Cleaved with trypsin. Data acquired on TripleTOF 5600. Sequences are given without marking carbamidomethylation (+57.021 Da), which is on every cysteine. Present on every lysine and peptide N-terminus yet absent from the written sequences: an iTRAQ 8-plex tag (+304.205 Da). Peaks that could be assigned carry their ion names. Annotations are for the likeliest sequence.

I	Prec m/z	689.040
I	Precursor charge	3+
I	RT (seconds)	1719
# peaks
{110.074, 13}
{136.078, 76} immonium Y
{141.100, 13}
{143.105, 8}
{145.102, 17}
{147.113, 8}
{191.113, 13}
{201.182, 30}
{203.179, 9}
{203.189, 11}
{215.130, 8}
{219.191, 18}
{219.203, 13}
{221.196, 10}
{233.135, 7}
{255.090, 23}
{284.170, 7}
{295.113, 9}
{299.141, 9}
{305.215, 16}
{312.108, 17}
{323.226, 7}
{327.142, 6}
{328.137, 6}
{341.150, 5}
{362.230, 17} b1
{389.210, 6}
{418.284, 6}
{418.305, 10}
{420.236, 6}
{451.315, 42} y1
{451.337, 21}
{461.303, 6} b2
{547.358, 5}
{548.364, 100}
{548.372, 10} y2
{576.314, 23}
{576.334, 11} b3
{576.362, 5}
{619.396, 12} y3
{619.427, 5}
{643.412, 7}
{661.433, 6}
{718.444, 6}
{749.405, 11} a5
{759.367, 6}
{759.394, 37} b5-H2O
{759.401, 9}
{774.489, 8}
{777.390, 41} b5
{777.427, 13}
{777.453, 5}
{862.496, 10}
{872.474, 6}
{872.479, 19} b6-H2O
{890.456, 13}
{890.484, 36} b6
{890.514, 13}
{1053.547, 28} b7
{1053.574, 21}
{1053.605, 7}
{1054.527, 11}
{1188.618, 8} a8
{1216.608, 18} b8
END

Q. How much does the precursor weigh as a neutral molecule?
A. First m/z − 1.00728, then × 3: 2064.098 Da.

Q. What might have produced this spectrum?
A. GVDNSIYYMVAPK - secure